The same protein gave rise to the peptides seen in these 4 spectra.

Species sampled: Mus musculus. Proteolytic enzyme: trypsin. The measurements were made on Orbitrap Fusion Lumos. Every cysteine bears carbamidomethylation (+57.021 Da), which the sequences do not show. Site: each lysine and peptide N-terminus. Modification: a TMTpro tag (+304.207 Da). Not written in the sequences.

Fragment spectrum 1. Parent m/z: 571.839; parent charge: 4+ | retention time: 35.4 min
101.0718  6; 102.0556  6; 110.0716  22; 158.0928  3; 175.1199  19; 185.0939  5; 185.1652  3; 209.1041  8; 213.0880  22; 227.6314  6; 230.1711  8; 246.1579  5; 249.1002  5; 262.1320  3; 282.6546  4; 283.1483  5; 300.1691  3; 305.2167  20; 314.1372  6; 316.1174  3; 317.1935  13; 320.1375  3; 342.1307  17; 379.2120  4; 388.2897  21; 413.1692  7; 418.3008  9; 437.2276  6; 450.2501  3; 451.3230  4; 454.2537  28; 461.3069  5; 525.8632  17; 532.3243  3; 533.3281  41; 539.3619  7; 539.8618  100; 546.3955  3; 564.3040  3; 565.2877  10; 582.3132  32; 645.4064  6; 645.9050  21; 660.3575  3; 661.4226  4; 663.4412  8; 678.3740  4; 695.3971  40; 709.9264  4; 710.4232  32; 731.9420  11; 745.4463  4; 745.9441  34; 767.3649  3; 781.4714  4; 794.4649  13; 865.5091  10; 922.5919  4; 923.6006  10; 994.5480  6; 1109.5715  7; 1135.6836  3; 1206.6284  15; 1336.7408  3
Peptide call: LDIKPDEAVLQHAAR [near certain]
Assigned peaks:
- Imm-Q, 101.0718
- Imm-E, 102.0556
- Imm-H, 110.0716
- y1-NH3, 158.0928
- y1, 175.1199
- internal-PD-CO, 185.0939
- internal-HA, 209.1041
- internal-PD, 213.0880
- y4^2, 227.6314
- y2, 246.1579
- y5-NH3^2, 283.1483
- y3-NH3, 300.1691
- tag ion, 305.2167
- internal-DEA, 316.1174
- y3, 317.1935
- internal-PDE, 342.1307
- internal-LQH, 379.2120
- internal-PDEA, 413.1692
- b1, 418.3008
- y4-NH3, 437.2276
- internal-LQHA, 450.2501
- y4, 454.2537
- b2, 533.3281
- b4^2, 539.8618
- internal-IK, 546.3955
- y5-NH3, 565.2877
- y5, 582.3132
- b6^2, 645.9050
- internal-DIK, 661.4226
- y6-NH3, 678.3740
- y6, 695.3971
- b7^2, 710.4232
- b8^2, 745.9441
- y7, 794.4649
- y8, 865.5091
- y9, 994.5480
- y10, 1109.5715
- y11, 1206.6284

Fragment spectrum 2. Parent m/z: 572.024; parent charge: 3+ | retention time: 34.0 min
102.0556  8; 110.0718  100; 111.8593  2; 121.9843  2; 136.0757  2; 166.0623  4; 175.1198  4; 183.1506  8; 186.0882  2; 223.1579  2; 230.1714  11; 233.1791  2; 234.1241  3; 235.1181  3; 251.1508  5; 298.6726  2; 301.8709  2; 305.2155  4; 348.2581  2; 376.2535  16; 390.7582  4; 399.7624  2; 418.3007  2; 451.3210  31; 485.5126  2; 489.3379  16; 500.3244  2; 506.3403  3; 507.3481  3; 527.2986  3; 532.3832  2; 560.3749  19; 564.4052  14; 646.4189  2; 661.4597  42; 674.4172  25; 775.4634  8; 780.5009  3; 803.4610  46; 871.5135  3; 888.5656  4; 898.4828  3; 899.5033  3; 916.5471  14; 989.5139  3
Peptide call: ALANELHPIK [near certain]
Assigned peaks:
- Imm-E, 102.0556
- Imm-H, 110.0718
- internal-AN, 186.0882
- internal-LH-CO, 223.1579
- internal-HP, 235.1181
- internal-LH, 251.1508
- tag ion, 305.2155
- a1, 348.2581
- b1, 376.2535
- y4^2, 399.7624
- y1, 451.3210
- b2, 489.3379
- a3, 532.3832
- b3, 560.3749
- y2, 564.4052
- a4, 646.4189
- y3, 661.4597
- b4, 674.4172
- a5, 775.4634
- b5, 803.4610
- b6, 916.5471

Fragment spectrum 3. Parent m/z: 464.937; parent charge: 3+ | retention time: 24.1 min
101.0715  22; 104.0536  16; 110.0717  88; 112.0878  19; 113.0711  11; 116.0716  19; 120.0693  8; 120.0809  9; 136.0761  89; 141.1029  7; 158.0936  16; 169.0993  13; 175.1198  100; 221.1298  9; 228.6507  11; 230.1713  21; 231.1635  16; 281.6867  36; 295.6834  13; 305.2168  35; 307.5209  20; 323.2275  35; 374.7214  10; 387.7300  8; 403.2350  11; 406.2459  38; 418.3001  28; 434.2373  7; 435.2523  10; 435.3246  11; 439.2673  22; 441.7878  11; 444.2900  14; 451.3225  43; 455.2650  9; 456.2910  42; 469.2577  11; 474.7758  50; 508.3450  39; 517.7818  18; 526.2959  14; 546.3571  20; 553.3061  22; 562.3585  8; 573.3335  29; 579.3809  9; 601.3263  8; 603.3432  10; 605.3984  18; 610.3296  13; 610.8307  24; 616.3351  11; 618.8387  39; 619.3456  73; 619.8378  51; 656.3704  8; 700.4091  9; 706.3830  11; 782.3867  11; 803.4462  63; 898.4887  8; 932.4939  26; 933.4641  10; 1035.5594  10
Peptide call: REPSYPALR [near certain]
Assigned peaks:
- Imm-R-NH3, 112.0878
- Imm-Y, 136.0761
- y1-NH3, 158.0936
- y1, 175.1198
- y4^2, 228.6507
- b1^2, 231.1635
- b2^2, 295.6834
- tag ion, 305.2168
- b4^2, 387.7300
- y4-NH3, 439.2673
- y4, 456.2910
- b5^2, 469.2577
- b6^2, 517.7818
- b7^2, 553.3061
- a2, 562.3585
- b2-NH3, 573.3335
- b8-NH3^2, 601.3263
- y5, 619.3456
- y6, 706.3830
- y7, 803.4462
- y8, 932.4939

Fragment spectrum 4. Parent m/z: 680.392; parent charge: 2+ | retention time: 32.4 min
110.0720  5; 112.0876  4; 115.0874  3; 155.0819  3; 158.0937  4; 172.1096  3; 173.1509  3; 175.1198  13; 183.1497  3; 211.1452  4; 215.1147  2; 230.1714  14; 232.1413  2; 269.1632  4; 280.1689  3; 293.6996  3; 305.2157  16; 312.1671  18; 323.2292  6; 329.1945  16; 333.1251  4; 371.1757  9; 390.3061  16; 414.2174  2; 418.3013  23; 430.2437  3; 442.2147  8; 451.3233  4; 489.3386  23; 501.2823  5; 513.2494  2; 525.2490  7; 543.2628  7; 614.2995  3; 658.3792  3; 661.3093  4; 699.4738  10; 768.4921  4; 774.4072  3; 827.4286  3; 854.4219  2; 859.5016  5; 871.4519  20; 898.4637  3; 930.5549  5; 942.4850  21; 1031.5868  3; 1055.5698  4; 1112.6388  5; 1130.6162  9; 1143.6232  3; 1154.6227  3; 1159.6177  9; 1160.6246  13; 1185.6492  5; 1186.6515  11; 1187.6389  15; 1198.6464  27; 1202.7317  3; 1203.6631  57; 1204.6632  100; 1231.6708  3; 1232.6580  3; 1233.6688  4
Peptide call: IAPLCATPGR [near certain]
Assigned peaks:
- Imm-R-NH3, 112.0876
- y1-NH3, 158.0937
- y1, 175.1198
- y2-NH3, 215.1147
- y2, 232.1413
- tag ion, 305.2157
- y3-NH3, 312.1671
- y3, 329.1945
- internal-CAT, 333.1251
- internal-PLC, 371.1757
- a1, 390.3061
- b1, 418.3013
- y4, 430.2437
- internal-APLC, 442.2147
- b2, 489.3386
- y5, 501.2823
- internal-PLCAT, 543.2628
- y6, 661.3093
- b4, 699.4738
- y7, 774.4072
- y8-NH3, 854.4219
- b5, 859.5016
- y8, 871.4519
- b6, 930.5549
- y9, 942.4850
- b7, 1031.5868
- b9, 1185.6492

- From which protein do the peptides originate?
  Apical junction component 1 homolog (Ajm1, A2AJA9).

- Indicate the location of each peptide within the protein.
  REPSYPALR (132-140), ALANELHPIK (141-150), IAPLCATPGR (161-170), LDIKPDEAVLQHAAR (188-202).

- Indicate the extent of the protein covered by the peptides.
  Of 974 residues, they cover 44 (5%).